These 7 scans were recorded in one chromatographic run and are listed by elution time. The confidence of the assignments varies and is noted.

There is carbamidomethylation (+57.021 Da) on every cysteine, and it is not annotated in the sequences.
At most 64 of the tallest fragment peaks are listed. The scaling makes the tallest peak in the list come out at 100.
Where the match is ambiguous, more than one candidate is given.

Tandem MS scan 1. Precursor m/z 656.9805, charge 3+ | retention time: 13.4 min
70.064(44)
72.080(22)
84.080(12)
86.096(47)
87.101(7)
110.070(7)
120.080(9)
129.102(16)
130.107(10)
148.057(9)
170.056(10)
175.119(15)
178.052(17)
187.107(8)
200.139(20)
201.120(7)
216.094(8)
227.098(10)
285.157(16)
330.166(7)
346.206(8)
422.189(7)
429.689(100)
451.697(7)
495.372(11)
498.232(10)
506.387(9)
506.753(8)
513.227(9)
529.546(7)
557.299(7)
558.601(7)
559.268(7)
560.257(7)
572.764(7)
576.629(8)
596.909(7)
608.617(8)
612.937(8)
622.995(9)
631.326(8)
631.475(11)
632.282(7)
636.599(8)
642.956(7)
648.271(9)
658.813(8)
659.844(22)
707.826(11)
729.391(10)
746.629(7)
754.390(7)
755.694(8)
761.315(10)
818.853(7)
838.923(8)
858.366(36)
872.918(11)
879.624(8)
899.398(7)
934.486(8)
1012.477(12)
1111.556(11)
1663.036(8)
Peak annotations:
mz,ion
175.119,y1 +R
632.282,y5
761.315,y6 +E
858.366,y7 +P
429.689,y7++
1012.477,b9
506.753,b9++
1111.556,b10 +V
346.206,a3
70.064,imm. P
72.080,imm. V
86.096,imm. L/I
110.070,imm. H
120.080,imm. F
Candidate: IPYHFPEAGVPENNNDR, probability 90%
Molecular formula: C87H125N25O28; Precursor mass error: +3.6 ppm; Bonds covered: 5 of 16

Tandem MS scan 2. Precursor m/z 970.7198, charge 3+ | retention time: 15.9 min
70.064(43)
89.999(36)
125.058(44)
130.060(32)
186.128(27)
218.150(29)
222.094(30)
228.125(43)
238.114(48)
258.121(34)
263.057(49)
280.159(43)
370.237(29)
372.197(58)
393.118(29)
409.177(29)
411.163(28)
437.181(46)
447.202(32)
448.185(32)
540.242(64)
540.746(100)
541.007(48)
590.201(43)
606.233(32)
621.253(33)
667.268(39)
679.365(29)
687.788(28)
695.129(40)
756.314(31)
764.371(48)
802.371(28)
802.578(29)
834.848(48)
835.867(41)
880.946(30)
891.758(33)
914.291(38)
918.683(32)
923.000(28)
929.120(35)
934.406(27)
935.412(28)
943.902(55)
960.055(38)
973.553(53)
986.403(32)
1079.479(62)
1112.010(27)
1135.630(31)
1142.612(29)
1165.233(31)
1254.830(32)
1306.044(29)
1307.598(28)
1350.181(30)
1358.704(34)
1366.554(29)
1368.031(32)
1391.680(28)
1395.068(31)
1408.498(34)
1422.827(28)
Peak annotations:
mz,ion
667.268,y5
1079.479,y9
540.242,y9++
834.848,y14++
437.181,b3 +CYI
70.064,imm. P
Candidate: CYISQSLTCEPACTCPPAFM[Oxidation]EDTR, probability 60% / something else, probability 40%

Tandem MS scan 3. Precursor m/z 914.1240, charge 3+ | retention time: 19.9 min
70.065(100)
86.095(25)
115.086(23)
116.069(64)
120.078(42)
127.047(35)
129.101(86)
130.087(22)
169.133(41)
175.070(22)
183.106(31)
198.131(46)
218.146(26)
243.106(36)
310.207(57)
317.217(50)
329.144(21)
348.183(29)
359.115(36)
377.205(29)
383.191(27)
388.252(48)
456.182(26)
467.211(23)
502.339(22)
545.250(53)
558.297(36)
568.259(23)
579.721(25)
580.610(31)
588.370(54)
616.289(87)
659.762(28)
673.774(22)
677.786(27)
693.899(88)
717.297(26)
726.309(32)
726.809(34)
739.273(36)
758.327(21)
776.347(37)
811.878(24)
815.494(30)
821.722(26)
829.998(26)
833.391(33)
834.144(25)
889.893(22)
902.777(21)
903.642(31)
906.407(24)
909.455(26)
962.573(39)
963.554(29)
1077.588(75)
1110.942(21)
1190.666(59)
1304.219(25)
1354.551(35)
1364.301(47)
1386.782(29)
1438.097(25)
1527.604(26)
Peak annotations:
mz,ion
218.146,y2 +AK
317.217,y3 +V
388.252,y4 +A
588.370,y6 +SL
815.494,y8 +NI
962.573,y9 +F
1077.588,y10 +D
1190.666,y11 +L
1386.782,y13 +PV
693.899,y13++
545.250,b5
616.289,b6 +A
1354.551,b14
677.786,b14++
726.309,b15++ +P
889.893,b18++ +VLD
129.101,y1-H2O
130.087,y1-NH3
717.297,b15-H2O++
175.070,SS internal
70.065,imm. P
86.095,imm. L/I
120.078,imm. F
726.809,b15++ 13C
Candidate: KEDTAASSTSSSSDPVLDFNISLAVAK, probability 90%
Molecular formula: C116H190N30O46; Precursor mass error: +1.9 ppm; Bonds covered: 12 of 26

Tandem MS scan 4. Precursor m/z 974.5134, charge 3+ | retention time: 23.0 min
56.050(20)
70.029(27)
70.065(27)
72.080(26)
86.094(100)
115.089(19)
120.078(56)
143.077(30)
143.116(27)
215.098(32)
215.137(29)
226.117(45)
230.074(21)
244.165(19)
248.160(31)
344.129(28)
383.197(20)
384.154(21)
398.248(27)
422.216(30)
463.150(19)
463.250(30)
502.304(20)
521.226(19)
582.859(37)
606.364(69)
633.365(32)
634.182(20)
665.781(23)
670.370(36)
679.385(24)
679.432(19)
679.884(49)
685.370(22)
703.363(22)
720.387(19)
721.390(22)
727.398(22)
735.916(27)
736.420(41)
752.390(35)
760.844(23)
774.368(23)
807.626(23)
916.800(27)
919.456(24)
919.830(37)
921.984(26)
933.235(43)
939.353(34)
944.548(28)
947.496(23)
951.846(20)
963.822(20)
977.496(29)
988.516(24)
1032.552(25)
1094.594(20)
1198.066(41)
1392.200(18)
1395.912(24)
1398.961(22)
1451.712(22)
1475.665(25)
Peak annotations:
mz,ion
248.160,y2 +TK
463.250,y4 +TN
633.365,y6 +GI
720.387,y7 +S
1451.712,y14
606.364,b5
944.548,b8 +PQL
679.385,b12++
735.916,b13++ +I
703.363,y7-NH3
670.370,b12-H2O++
727.398,b13-NH3++
70.065,imm. P
86.094,imm. L/I
736.420,b13++ 13C
Candidate: LHEILPQLGINEIFGDNANLSGITNTK, probability 90%
Molecular formula: C129H209N35O42; Precursor mass error: -3.8 ppm; Bonds covered: 8 of 26

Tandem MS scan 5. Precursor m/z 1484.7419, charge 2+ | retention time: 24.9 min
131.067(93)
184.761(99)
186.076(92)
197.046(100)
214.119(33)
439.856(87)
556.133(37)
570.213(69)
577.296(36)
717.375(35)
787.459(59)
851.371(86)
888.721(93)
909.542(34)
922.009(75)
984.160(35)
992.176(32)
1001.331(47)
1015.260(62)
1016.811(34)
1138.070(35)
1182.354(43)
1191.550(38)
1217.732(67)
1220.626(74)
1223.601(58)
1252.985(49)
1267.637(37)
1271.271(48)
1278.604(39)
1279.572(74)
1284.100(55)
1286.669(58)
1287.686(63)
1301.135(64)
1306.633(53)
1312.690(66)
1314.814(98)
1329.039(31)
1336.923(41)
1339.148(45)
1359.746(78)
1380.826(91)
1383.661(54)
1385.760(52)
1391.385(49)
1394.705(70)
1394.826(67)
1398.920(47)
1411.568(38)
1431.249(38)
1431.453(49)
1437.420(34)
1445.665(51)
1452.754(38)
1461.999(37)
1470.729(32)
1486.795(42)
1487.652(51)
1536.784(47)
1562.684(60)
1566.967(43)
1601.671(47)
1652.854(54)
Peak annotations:
mz,ion
787.459,y7
1286.669,y12
1385.760,y13 +V
1486.795,y14 +T
851.371,b8
1278.604,b12
1452.754,precursor-CH4SO++
Candidate: SGM[Oxidation]ALM[Oxidation]EVNLLSGFTVPSDSLPLSETLK, probability 60% / something else, probability 40%

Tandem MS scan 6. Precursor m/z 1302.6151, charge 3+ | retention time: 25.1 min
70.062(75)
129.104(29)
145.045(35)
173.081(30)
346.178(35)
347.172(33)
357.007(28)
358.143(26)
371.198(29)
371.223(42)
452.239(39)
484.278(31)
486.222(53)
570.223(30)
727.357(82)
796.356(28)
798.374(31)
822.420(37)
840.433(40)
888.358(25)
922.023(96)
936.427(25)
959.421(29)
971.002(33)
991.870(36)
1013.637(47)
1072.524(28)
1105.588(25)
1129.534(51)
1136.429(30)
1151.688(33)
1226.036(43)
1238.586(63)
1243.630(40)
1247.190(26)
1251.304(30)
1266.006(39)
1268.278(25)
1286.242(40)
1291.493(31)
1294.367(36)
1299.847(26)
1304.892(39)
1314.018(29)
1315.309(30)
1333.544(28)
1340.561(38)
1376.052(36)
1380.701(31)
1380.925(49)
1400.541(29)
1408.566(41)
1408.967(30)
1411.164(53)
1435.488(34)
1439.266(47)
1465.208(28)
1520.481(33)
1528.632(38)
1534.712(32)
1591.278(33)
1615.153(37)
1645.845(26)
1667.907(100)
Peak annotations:
mz,ion
796.356,y6
959.421,y7 +Y
1072.524,y8 +L
1129.534,y9 +G
727.357,b6
840.433,b7 +I
371.223,y3-H2O
822.420,b7-H2O
1105.588,b10-H2O
70.062,imm. P
Candidate: QIQDLEIPSVEVDPCGDAQAAAEGAVLGLYEYDELK, probability 60% / something else, probability 40%

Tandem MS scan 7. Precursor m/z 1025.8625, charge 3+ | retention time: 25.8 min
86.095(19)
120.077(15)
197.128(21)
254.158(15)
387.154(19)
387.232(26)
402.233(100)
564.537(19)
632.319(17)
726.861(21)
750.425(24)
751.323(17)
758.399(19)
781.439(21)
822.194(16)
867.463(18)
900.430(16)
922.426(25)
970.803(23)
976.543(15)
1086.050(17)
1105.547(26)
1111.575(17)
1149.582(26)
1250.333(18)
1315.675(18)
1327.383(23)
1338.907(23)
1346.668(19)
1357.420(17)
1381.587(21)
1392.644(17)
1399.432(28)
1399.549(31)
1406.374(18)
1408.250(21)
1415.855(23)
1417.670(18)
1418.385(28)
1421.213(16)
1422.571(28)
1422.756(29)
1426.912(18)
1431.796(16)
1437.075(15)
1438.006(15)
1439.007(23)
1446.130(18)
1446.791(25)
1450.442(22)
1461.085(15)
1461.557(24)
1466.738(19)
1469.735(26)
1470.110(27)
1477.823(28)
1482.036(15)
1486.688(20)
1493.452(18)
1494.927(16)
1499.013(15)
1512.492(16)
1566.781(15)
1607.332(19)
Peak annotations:
mz,ion
402.233,y4
758.399,y7 +ENL
1149.582,y10 +YDL
781.439,y14++
867.463,b8
86.095,imm. L/I
Candidate: VYGSFLVTPESGYNVSLLYDLENLPASK, probability 60% / something else, probability 40%

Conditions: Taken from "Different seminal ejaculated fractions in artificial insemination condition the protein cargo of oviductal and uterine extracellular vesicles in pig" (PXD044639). Sample organism: Sus scrofa domesticus. Conditions of this sample: strain: Large White x Landrace crossbred sows; time: day 6 after onset of estrus or insemination; method: Agilent 6550 Q-TOF, reversed-phase C18, positive ESI, auto MS/MS. Protein digestion was performed with trypsin. Fragmentation: CID.